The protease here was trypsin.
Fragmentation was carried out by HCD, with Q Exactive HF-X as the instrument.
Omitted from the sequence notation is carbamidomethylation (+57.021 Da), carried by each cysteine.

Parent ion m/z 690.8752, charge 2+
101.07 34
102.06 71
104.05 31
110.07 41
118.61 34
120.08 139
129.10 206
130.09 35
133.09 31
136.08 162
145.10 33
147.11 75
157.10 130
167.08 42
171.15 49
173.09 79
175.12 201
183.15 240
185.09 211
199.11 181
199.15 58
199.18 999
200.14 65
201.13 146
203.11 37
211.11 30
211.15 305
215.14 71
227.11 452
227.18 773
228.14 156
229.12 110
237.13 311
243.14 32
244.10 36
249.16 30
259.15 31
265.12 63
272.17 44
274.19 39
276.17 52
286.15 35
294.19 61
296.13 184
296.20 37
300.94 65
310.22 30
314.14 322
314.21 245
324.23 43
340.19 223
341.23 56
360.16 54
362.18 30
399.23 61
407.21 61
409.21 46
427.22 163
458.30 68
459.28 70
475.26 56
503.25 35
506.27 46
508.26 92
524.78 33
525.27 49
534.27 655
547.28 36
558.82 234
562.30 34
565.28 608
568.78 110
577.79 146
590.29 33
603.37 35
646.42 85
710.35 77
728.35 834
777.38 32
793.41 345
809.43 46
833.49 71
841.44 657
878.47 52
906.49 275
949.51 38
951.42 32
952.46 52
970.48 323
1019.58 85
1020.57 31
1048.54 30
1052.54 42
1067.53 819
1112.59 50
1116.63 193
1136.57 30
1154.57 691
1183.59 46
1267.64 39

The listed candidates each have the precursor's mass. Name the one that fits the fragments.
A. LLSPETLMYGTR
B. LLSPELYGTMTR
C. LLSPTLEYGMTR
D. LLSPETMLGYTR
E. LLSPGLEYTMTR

B = LLSPELYGTMTR.

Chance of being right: 99%
Explained peaks: 102.06 [imm(E)]; 104.05 [imm(M)]; 136.08 [imm(Y)]; 157.10 [internal SP-CO]; 167.08 [internal SP-H2O]; 175.12 [y1]; 185.09 [internal SP]; 199.11 [internal PE-CO]; 199.18 [a2]; 201.13 [internal LS]; 215.14 [internal EL-CO]; 227.11 [internal PE]; 227.18 [b2]; 243.14 [internal EL]; 259.15 [y2-NH3]; 276.17 [y2]; 296.13 [internal SPE-H2O]; 296.20 [b3-H2O]; 314.14 [internal SPE]; 314.21 [b3]; 340.19 [internal PEL]; 407.21 [y3]; 427.22 [internal LSPE]; 503.25 [internal PELY]; 508.26 [y4]; 525.27 [y9-H2O^2]; 534.27 [y9^2]; 565.28 [y5]; 568.78 [y10-H2O^2]; 577.79 [y10^2]; 728.35 [y6]; 841.44 [y7]; 952.46 [y8-H2O]; 970.48 [y8]; 1067.53 [y9]; 1154.57 [y10]; 1267.64 [y11]